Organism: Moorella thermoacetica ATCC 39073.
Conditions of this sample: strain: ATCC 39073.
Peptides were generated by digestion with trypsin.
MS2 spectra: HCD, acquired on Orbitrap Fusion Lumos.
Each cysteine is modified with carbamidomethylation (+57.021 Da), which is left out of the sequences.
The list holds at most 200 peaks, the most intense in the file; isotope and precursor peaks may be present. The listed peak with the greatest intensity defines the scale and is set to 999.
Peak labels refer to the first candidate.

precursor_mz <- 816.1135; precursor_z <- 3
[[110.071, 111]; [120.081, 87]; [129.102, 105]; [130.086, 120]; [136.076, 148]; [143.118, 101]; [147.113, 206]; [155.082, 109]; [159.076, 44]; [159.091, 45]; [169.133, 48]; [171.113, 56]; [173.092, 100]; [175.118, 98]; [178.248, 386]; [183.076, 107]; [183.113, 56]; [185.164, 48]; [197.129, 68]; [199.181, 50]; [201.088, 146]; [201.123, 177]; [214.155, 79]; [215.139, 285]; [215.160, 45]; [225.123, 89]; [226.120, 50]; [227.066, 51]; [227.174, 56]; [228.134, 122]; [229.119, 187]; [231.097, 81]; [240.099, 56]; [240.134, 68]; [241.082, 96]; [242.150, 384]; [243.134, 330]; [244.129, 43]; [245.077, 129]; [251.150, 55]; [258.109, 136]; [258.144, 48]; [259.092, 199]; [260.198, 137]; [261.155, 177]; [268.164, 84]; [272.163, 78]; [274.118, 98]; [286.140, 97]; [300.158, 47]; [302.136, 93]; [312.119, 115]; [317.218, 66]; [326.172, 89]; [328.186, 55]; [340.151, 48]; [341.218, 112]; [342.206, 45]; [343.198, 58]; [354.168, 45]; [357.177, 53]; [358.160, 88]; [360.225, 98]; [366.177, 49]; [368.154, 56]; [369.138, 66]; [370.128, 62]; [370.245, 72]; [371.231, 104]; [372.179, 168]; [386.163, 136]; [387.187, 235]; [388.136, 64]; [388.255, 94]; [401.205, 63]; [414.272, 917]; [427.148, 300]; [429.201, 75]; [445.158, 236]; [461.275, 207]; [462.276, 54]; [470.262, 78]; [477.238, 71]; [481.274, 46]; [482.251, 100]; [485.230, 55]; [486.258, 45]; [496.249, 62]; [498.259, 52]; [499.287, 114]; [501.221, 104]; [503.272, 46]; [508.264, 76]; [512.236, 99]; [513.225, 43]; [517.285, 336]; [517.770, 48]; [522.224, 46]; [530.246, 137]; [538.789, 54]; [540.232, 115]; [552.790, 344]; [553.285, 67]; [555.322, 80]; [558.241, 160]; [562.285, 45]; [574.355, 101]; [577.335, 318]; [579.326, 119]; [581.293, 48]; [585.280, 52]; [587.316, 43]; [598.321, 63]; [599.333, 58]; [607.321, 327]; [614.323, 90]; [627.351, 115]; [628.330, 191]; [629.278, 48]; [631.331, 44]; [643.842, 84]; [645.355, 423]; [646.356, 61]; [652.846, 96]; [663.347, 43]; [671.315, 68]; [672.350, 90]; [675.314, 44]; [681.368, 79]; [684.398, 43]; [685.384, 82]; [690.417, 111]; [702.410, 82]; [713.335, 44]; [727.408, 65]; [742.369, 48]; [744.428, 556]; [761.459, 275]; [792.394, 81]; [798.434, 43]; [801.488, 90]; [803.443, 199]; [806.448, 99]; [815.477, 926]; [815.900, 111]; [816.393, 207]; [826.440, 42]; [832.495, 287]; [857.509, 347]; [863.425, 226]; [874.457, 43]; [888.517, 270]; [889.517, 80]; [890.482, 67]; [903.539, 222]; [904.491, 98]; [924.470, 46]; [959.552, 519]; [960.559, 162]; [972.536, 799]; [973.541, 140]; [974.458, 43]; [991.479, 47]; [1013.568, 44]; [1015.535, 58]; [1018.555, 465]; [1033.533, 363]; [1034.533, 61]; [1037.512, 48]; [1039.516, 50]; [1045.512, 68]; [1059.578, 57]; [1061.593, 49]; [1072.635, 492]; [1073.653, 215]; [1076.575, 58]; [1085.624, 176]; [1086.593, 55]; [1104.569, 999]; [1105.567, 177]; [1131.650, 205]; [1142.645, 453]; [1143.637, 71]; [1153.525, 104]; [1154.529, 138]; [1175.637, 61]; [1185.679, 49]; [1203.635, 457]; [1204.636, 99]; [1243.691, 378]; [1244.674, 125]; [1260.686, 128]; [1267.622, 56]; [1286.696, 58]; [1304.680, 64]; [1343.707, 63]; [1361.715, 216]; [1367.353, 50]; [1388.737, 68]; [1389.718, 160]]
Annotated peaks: 147.11 y(1) +K; 260.20 y(2) +I; 388.26 y(3) +Q; 645.36 y(5) +QE; 744.43 y(6) +V; 857.51 y(7) +L; 972.54 y(8) +D; 1085.62 y(9) +I; 1142.65 y(10) +G; 1243.69 y(11) +T; 242.15 b(2) +IQ; 341.22 b(3) +V; 470.26 b(4) +E; 607.32 b(5) +H; 803.44 b(7) +PV; 904.49 b(8) +T; 1033.53 b(9) +E; 1104.57 b(10) +A; 552.79 b(10)²⁺; 1203.64 b(11) +V; 1304.68 b(12) +T; 652.85 b(12)²⁺; 1361.72 b(13) +G; 129.10 y(1)-H2O; 130.09 y(1)-NH3; 370.25 y(3)-H2O; 371.23 y(3)-NH3; 499.29 y(4)-H2O; 627.35 y(5)-H2O; 628.33 y(5)-NH3; 225.12 b(2)-NH3; 508.26 b(9)-H2O²⁺; 643.84 b(12)-H2O²⁺; 1343.71 b(13)-H2O; 672.35 b(13)-H2O²⁺; 214.16 a(2); 579.33 a(5); 1076.58 a(10); 1175.64 a(11); 240.13 internal VTG-H2O; 258.14 internal VTG; 272.16 internal AVT; 286.14 internal GID; 300.16 internal EAV; 302.14 internal TEA; 328.19 internal DLV; 342.21 internal IDL; 357.18 internal QVE; 366.18 internal VEH; 387.19 internal TGID; 401.21 internal VTEA; 498.26 internal PVTEA; 110.07 immonium H; 646.36 y(5) 13C; 973.54 y(8) 13C; 1034.53 b(9) 13C; 1105.57 b(10) 13C; 1204.64 b(11) 13C
First choice: IQVEHPVTEAVTGIDLVQEQIK
Assignment confidence: firm, 99%
Other candidates: none close
PTMs: none
Molecular formula: C108H180N28O36
Error: +2.9 ppm
Bonds covered: 18 of 21
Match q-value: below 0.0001
Likely also present: EAEDILASVQITVNK [z=2] - 201.09 b(2); 261.16 y(2); 360.23 y(3); 445.16 b(4); 461.28 y(4); 558.24 b(5); 574.36 y(5); 801.49 y(7); 888.52 y(8); 959.55 y(9); 1072.64 y(10)